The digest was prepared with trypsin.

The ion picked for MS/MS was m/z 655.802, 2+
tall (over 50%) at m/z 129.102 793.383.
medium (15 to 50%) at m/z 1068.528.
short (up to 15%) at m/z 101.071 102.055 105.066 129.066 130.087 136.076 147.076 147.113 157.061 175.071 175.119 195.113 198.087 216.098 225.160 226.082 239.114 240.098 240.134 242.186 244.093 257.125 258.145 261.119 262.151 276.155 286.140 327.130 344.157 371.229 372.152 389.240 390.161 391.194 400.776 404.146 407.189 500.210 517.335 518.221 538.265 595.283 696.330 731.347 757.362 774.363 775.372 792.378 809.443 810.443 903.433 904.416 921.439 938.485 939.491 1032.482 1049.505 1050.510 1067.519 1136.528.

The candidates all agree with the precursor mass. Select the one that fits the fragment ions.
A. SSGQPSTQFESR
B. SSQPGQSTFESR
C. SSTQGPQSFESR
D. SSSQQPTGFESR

Selected: D, SSSQQPTGFESR.

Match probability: 99%
Fragment assignments: Imm-Q (101.071), Imm-E (102.055), a2 (147.076), b2-H2O (157.061), b2 (175.071), y1 (175.119), int SQ-H2O (198.087), int SQ (216.098), b3-H2O (244.093), int QQ (257.125), y2 (262.151), int SQQ (344.157), b4-H2O (372.152), b4 (390.161), y3 (391.194), b5-H2O (500.210), b5 (518.221), y4 (538.265), y5 (595.283), y6 (696.330), y7-H2O (775.372), y7 (793.383), y8-H2O (903.433), y8-NH3 (904.416), y8 (921.439), y9-NH3 (1032.482), y9 (1049.505), y10 (1136.528)
Probably mixed in: LKEEYEKLEK (2+, m/z 654.86): y1 (147.113), b2 (242.186), y2 (276.155), b3 (371.229), y3 (389.240), y4 (517.335), b6 (792.378), y6 (809.443), y7 (938.485), y8 (1067.519)